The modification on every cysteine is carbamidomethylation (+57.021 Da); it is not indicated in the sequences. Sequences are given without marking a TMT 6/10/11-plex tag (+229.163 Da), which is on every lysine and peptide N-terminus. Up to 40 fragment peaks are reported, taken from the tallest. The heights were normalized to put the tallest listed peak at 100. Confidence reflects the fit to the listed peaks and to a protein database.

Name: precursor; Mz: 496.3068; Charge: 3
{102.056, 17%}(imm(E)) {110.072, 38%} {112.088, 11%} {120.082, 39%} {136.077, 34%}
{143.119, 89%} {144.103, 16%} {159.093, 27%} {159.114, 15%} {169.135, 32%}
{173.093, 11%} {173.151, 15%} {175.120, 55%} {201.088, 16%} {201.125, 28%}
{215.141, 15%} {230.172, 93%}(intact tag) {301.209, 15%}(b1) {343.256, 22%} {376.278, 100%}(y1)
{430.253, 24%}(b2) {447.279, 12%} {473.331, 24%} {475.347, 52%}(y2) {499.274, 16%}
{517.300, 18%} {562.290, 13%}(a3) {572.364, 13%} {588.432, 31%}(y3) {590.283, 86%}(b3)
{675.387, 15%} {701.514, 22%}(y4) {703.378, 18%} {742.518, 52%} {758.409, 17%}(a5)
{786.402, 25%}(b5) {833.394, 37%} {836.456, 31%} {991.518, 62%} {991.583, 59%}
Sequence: AECPVLLVK (99%)
Monoisotopic mass: 1485.8995 Da; Intensity explained: 38%; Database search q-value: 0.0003; Measured neutral mass: 1485.899 Da; Peptide ends: one end was not made by the enzyme; Residues the ladder does not order: P4-V5

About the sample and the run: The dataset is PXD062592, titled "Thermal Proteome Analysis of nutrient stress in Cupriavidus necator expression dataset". Sample organism: Cupriavidus necator H16. Peptides were generated by digestion with trypsin. Spectrometer: Q Exactive. Note that fragments of known charge are reported as if singly charged.